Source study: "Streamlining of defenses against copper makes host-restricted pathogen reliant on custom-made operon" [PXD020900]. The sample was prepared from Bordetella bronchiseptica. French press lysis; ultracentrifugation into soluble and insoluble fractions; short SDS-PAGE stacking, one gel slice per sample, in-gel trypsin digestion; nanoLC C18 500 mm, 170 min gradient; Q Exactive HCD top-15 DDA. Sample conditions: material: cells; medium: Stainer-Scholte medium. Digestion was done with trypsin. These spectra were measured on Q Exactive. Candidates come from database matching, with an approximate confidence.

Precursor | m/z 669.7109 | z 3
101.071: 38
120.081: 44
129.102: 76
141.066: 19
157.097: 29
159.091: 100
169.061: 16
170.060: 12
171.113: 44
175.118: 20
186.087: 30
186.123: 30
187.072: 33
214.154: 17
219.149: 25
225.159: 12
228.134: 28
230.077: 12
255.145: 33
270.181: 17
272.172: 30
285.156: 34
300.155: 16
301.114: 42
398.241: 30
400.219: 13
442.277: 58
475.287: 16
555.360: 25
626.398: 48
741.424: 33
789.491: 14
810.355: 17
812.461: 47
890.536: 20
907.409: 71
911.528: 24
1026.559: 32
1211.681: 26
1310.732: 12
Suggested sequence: IGVQIGEVGKDVADAIGLPR (99%)
Formula: C88H151N25O28 | Calculated monoisotopic mass: 2006.1160 Da | Precursor error: -2.6 ppm | Share of listed intensity explained: 47% | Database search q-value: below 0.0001 | From protein: Probable periplasmic serine endoprotease DegP-like (L490_3525, A0ABR4RIB8) | Residues: 287-306 | Precursor neutral mass: 2006.111 Da | Residues whose order the peaks leave open: I1-G2, I5-E7, G9-K10, G17-L18
Interpreted peaks: 175.118 (y1); 272.172 (y2); 442.277 (y4); 555.360 (y5); 626.398 (y6); 741.424 (y7); 812.461 (y8); 911.528 (y9); 1026.559 (y10); 1211.681 (y12); 1310.732 (y13); 171.113 (b2); 270.181 (b3); 398.241 (b4); 255.145 (y2-NH3); 285.156 (GVQ internal); 300.155 (IGE internal); 400.219 (VGKD internal); 101.071 (immonium Q)